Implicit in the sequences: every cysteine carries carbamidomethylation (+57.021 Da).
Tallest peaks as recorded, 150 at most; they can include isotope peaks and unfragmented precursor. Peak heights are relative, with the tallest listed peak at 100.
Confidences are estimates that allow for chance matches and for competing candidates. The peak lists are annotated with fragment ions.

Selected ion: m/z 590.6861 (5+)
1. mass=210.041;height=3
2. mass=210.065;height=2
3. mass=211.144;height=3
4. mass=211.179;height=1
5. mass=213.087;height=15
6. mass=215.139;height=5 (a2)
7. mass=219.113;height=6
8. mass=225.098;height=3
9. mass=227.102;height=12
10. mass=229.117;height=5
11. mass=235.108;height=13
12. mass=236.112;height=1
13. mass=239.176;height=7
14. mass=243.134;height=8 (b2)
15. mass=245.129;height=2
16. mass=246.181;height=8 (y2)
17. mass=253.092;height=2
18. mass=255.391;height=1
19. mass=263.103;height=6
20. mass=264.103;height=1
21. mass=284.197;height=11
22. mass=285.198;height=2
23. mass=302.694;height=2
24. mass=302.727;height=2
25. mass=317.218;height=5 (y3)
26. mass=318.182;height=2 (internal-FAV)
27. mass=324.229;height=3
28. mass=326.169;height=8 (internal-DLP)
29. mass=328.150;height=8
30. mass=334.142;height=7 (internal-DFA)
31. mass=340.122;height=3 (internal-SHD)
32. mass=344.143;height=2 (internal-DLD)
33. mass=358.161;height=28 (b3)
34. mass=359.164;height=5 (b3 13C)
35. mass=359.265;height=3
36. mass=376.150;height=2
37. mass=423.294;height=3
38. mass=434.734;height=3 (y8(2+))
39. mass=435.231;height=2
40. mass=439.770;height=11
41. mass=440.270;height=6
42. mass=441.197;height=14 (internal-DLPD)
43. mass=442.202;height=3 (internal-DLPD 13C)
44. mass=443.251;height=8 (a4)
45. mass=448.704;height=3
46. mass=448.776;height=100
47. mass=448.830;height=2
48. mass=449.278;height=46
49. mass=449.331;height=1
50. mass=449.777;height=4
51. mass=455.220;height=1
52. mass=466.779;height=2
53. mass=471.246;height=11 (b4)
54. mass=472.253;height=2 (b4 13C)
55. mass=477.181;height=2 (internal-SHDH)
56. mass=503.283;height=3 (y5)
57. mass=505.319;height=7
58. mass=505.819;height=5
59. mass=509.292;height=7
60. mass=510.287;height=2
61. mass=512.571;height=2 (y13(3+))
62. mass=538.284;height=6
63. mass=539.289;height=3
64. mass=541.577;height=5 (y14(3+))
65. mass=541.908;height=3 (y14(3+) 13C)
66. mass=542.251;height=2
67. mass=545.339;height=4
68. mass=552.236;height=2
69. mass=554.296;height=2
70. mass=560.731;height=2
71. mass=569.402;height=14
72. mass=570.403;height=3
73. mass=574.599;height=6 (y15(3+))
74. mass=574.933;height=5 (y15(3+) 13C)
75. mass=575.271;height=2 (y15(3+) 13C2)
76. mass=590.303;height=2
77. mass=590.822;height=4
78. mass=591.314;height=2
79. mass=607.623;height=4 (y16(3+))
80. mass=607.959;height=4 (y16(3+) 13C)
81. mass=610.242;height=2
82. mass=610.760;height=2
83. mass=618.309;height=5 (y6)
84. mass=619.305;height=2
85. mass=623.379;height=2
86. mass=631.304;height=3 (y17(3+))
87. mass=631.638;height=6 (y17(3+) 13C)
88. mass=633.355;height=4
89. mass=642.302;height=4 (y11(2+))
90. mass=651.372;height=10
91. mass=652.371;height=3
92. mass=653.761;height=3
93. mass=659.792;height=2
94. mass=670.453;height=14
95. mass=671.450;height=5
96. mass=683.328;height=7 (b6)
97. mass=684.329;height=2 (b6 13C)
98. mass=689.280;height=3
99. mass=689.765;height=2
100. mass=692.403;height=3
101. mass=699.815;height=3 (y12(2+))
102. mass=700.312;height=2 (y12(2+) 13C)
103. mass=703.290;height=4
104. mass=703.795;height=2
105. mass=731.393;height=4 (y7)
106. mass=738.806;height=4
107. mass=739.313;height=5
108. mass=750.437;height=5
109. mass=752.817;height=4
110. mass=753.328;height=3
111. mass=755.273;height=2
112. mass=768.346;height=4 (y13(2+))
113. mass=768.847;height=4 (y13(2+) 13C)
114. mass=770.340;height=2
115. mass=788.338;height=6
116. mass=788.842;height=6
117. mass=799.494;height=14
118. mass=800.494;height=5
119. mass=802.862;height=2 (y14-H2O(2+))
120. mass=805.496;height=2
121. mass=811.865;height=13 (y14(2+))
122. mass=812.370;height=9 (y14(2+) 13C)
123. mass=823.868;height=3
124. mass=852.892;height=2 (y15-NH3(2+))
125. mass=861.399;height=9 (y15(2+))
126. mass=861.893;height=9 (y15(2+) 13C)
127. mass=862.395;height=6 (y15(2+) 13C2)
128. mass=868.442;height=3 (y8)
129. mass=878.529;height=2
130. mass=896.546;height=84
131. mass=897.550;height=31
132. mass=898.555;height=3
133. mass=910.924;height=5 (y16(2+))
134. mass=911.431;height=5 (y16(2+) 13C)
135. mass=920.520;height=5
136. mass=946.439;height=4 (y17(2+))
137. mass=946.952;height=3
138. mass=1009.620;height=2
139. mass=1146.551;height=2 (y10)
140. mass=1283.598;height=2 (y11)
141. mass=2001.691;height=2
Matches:
1) LEDLPDLDFAVVSHDHYDHLDADAVK - 0.99
Error: +3.8 ppm
Share of listed intensity explained: 30%
Bonds covered: 18 of 25
Order not shown by the fragments: L1-E2, P5-D6, L7-F9, Y17-D18, A22-D23, V25-K26

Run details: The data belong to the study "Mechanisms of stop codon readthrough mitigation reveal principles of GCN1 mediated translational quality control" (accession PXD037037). Species in the dataset: Caenorhabditis elegans and Homo sapiens. Digestion protease: trypsin. Setup: Q Exactive HF, HCD.